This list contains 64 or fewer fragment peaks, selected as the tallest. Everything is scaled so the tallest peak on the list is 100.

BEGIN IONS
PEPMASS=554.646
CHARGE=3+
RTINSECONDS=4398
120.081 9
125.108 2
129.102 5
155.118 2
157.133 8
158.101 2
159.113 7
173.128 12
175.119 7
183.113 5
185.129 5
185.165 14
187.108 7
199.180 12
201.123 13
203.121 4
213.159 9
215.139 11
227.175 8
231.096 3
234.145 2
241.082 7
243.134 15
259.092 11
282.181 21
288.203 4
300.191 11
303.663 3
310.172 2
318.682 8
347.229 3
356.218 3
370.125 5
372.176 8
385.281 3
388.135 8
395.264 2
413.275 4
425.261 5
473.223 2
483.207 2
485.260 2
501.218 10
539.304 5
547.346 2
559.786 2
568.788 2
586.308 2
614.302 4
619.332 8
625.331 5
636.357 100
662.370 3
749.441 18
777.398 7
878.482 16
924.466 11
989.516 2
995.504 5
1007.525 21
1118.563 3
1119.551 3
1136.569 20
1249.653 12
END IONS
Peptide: LSVILEEEIPNHLR, probability 99%
Modifications: none
Elemental formula: C74H124N20O23
Calculated monoisotopic mass: 1660.9148 Da
Cleavages seen: 12 of 13
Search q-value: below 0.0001
Order not fixed by the main ion series: L1-S2
Fragment annotation:
159.113 internal SV-CO
173.128 a2
175.119 y1
183.113 b2-H2O
185.165 internal VI-CO
187.108 internal SV
199.180 internal IL-CO
201.123 b2
213.159 internal VI
215.139 internal LE-CO
227.175 internal IL
231.096 internal EE-CO
241.082 internal EE-H2O
243.134 internal LE
259.092 internal EE
282.181 b3-H2O
288.203 y2
300.191 b3
310.172 y5-NH3++
318.682 y5++
356.218 internal ILE
370.125 internal EEE-H2O
372.176 internal LEE
385.281 a4
388.135 internal EEE
395.264 b4-H2O
413.275 b4
425.261 y3
485.260 internal ILEE
501.218 internal LEEE
539.304 y4
559.786 y9-H2O++
568.788 y9++
619.332 y5-NH3
625.331 y10++
636.357 y5
749.441 y6
878.482 y7
989.516 y8-H2O
1007.525 y8
1118.563 y9-H2O
1119.551 y9-NH3
1136.569 y9
1249.653 y10

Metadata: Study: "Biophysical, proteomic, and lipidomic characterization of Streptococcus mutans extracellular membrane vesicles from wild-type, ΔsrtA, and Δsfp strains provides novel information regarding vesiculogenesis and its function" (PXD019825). Species of origin: Streptococcus mutans serotype C. Experimental condition: material: cytoplasmic membrane; medium: Terleckyj defined medium; genotype: wild type. Protease for the digest: trypsin. The instrument was Q Exactive HF.